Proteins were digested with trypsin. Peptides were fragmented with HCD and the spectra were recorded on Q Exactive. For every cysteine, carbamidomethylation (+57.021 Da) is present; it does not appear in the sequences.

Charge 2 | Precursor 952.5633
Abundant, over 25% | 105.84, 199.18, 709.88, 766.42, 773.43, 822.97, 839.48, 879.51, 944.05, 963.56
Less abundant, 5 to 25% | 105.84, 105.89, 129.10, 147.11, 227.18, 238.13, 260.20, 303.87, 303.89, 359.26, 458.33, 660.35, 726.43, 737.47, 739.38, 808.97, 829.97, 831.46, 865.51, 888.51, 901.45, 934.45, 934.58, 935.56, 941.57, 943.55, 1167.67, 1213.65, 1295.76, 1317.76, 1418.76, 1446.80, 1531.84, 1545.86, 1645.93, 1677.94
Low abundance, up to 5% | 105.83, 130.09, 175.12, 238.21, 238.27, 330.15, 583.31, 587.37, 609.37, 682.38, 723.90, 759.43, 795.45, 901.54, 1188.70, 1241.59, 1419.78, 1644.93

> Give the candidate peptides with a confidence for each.
1) LLPERKPEPKEEVVLK | 0.99

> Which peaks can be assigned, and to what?
b14++ (822.97), b15++ (879.51), y14++ (839.48), b13++ (773.43), b8 (963.56), precursor-NH3++ (944.05), a2 (199.18), a8 (935.56), precursor-H2O++ (943.55), y8 (941.57), y3 (359.26), y1-H2O (129.10), y2 (260.20), b6 (737.47), y4 (458.33), y1 (147.11), b13 (1545.86), b12 (1446.80), b2 (227.18), y12++ (726.43), b11 (1317.76), y11 (1295.76), y14 (1677.94), y10 (1167.67), b14 isotope (1645.93), y5 (587.37), b14 (1644.93), b10 (1188.70), y1-NH3 (130.09), b5 (609.37), internal PKEEVV (682.38), internal PKEEV (583.31), b12++ (723.90)

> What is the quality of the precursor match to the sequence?
A theoretical m/z of 952.5644 puts the error at -1.2 ppm.